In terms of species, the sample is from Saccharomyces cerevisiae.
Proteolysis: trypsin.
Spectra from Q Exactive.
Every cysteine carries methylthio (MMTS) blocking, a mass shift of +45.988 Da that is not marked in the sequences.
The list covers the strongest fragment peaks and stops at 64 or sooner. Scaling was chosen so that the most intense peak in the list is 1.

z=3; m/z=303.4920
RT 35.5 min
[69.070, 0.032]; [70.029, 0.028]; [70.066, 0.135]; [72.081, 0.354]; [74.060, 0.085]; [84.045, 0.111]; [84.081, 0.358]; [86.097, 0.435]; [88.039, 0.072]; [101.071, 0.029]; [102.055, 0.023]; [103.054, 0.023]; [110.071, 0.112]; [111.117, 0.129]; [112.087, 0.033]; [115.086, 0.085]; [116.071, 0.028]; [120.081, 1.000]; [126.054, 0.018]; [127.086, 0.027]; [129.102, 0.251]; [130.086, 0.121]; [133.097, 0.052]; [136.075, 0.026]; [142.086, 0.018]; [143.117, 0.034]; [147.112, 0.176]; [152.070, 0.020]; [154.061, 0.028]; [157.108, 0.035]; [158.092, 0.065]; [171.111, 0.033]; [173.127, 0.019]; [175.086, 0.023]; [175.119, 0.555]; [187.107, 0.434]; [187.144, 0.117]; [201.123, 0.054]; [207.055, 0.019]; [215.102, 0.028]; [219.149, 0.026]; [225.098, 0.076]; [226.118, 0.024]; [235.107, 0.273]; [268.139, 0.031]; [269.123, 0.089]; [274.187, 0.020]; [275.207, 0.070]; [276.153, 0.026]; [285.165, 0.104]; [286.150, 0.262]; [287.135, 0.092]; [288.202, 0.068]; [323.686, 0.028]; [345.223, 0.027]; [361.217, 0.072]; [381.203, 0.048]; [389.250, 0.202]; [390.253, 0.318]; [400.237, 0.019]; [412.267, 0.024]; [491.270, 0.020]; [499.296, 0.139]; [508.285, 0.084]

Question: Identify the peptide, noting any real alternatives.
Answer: FDFSHKK [very high]

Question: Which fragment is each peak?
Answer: 74.060 [y1++] | 84.081 [imm. K-NH3] | 88.039 [imm. D] | 110.071 [imm. H] | 120.081 [imm. F] | 129.102 [y1-H2O] | 130.086 [y1-NH3] | 147.112 [y1] | 235.107 [a2] | 275.207 [y2] | 323.686 [y5++] | 381.203 [y6++] | 412.267 [y3] | 499.296 [y4]

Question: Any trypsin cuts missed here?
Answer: Yes, 1: after K6.

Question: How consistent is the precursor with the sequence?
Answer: The mass error is -1.1 ppm, as the calculated m/z is 303.4923.

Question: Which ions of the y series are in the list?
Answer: y1, y2, y3, y4, y5 and y6.